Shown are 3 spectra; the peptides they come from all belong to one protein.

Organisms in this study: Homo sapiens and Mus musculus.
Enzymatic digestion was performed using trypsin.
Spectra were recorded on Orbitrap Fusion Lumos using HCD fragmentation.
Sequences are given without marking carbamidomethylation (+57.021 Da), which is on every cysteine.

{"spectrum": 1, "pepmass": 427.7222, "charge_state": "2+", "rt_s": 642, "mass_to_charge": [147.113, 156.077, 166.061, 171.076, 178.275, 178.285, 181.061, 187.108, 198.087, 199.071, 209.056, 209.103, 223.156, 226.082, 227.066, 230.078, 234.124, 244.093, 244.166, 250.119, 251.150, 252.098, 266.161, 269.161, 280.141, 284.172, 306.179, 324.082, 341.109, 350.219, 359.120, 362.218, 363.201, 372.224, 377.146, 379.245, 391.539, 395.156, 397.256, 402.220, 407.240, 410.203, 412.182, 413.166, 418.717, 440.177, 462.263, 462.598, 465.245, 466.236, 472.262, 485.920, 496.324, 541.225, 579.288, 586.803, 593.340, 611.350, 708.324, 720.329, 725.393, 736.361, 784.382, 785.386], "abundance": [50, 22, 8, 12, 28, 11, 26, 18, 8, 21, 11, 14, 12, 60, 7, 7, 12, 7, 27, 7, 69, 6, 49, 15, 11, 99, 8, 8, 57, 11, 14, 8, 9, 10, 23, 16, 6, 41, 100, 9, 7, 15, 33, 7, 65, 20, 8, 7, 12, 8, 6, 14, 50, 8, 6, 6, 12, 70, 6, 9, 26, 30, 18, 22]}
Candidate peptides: {"ENDVLHK": "almost certain"}
Fragment annotation: y1 at 147.113, LH-28 internal at 223.156, b2-18 at 226.082, b2-17 at 227.066, ND internal at 230.078, b2 at 244.093, LH internal at 251.150, y2-18 at 266.161, y2 at 284.172, y5(2+) at 306.179, b3-18 at 341.109, VLH internal at 350.219, b3 at 359.120, y6(2+) at 363.201, y3-18 at 379.245, y3 at 397.256, precursor-18(2+) at 418.717, b4-18 at 440.177, DVLH internal at 465.245, y4 at 496.324, y5-18 at 593.340, y5 at 611.350, b6 at 708.324, y6 at 725.393

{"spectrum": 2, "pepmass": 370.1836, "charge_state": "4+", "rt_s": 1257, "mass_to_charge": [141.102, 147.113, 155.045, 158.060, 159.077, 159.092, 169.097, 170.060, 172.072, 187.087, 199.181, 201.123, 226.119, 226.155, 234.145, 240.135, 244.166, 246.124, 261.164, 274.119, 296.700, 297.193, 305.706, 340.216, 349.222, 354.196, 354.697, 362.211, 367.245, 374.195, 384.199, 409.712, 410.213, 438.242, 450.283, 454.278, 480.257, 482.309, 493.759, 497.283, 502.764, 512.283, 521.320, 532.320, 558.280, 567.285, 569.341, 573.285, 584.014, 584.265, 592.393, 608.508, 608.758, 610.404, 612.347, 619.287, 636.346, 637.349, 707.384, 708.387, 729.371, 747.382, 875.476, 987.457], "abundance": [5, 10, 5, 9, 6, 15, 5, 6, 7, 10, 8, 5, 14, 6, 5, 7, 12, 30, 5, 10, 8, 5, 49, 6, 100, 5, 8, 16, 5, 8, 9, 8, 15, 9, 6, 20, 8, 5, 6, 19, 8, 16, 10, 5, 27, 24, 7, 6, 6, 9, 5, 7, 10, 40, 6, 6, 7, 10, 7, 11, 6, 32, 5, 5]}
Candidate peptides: {"ASWEEKPREMSK": "almost certain"}
Fragment annotation: y1 at 147.113, b2 at 159.077, Imm-W at 159.092, y2 at 234.145, y6(2+) at 374.195, y7(2+) at 438.242, y8-18(2+) at 493.759, y8(2+) at 502.764, y9-18(2+) at 558.280, y9(2+) at 567.285, y6-18 at 729.371, y6 at 747.382, y7 at 875.476
Further peaks fit a co-eluting peptide: GNVEADAFRK (3+), giving b2 at 172.072, y3 at 450.283, y4 at 521.320, y5 at 636.346, y6 at 707.384

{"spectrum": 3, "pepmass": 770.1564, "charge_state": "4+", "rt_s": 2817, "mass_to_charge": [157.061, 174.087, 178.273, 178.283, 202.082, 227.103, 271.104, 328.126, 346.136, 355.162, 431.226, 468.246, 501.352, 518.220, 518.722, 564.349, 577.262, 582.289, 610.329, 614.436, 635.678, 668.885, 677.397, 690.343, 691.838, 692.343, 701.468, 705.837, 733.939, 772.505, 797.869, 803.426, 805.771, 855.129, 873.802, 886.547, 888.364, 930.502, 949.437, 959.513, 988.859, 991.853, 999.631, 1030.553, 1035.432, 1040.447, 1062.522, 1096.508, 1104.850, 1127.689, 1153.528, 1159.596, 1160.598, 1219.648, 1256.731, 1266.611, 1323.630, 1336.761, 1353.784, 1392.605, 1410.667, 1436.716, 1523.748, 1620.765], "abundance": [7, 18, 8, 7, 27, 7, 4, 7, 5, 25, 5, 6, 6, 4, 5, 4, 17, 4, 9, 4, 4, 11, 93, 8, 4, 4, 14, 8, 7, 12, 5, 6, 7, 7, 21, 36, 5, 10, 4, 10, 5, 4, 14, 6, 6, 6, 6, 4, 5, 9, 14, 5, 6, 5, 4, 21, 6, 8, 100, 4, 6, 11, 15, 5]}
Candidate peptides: {"NSSGLGFSFSREDNLIPEQINASIVRVK": "almost certain"}
Fragment annotation: a2 at 174.087, b2 at 202.082, PE internal at 227.103, b3-18 at 271.104, b4-18 at 328.126, b4 at 346.136, PEQ internal at 355.162, IPEQ internal at 468.246, y4 at 501.352, y10(2+) at 564.349, PEQIN internal at 582.289, y5 at 614.436, y12-17(2+) at 668.885, y12(2+) at 677.397, y6 at 701.468, y13(2+) at 733.939, y7 at 772.505, y21(3+) at 805.771, y23(3+) at 873.802, y8 at 886.547, y25(3+) at 930.502, y26(3+) at 959.513, y9 at 999.631, y10 at 1127.689, y11 at 1256.731, y12-17 at 1336.761, y12 at 1353.784
Further peaks fit a co-eluting peptide: RDENVCNFLEGGLLIGGSDNK (3+), giving y6 at 577.262, y7 at 690.343, y8 at 803.426, b7 at 888.364, y11 at 1030.553, b8 at 1035.432, y12 at 1159.596

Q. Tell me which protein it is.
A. Tyrosine-protein phosphatase non-receptor type 13 (PTPN13, Q12923, Homo sapiens).